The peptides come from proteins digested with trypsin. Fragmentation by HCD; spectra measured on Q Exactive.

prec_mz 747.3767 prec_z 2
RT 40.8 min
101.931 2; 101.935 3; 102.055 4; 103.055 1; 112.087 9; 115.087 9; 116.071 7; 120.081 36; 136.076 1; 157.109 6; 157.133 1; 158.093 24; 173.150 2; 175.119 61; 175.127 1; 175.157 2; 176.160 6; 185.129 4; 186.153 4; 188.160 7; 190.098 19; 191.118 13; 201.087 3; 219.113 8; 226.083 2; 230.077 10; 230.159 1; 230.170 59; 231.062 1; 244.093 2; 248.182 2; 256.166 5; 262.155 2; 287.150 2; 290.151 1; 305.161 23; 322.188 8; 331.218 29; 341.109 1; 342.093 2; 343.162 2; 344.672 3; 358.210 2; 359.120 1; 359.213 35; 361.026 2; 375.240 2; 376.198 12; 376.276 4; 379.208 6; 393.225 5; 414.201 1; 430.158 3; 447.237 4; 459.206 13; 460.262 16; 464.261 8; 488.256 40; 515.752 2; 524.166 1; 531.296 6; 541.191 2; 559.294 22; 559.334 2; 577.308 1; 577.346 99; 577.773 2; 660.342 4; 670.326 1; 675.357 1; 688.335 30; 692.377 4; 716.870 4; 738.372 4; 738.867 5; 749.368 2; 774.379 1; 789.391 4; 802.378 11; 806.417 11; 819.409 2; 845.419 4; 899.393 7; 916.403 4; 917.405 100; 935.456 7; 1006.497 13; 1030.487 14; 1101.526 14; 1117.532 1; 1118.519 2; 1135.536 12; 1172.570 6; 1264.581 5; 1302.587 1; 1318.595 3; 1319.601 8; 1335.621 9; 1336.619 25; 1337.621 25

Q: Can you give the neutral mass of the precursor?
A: First m/z − 1.00728, then × 2: 1492.739 Da.

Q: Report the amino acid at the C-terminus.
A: Arginine [R].

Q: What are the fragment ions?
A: 175.119 (y1 +R) | 322.188 (y2 +F) | 393.225 (y3 +A) | 464.261 (y4 +A) | 577.346 (y5 +L) | 692.377 (y6 +N[Deamidated]) | 806.417 (y7 +N) | 935.456 (y8 +E) | 1006.497 (y9 +A) | 1135.536 (y10 +E) | 359.213 (b1 +[TMT6plex]-E) | 488.256 (b2 +E) | 559.294 (b3 +A) | 688.335 (b4 +E) | 802.378 (b5 +N) | 917.405 (b6 +N[Deamidated]) | 1030.487 (b7 +L) | 1101.526 (b8 +A) | 1172.570 (b9 +A) | 157.109 (y1-H2O) | 158.093 (y1-NH3) | 305.161 (y2-NH3) | 376.198 (y3-NH3) | 447.237 (y4-NH3) | 789.391 (y7-NH3) | 1117.532 (y10-H2O) | 1118.519 (y10-NH3) | 670.326 (b4-H2O) | 899.393 (b6-H2O) | 331.218 (a1) | 460.262 (a2) | 531.296 (a3) | 660.342 (a4) | 774.379 (a5) | 738.372 (precursor-H2O²⁺) | 738.867 (precursor-NH3²⁺) | 157.133 (LA-CO internal) | 185.129 (LA internal) | 191.118 (AF-CO internal) | 201.087 (EA internal) | 219.113 (AF internal) | 226.083 (EN-H2O internal) | 230.077 (NN[Deamidated] internal) | 244.093 (EN internal) | 256.166 (LAA internal) | 290.151 (AAF internal) | 341.109 (ENN[Deamidated]-H2O internal) | 343.162 (NN[Deamidated]L internal) | 359.120 (ENN[Deamidated] internal) | 414.201 (NN[Deamidated]LA internal) | 430.158 (AENN[Deamidated] internal) | 102.055 (E immonium) | 112.087 (R-NH3 immonium) | 120.081 (F immonium) | 230.170 (cleaved tag)

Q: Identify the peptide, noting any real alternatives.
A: {"[TMT6plex]-EEAENN[Deamidated]LAAFR": "99%"}

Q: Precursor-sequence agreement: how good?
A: From the calculated m/z, 747.3753, an error of +1.9 ppm follows.

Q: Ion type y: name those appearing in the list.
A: y1, y2, y3, y4, y5, y6, y7, y8, y9 and y10.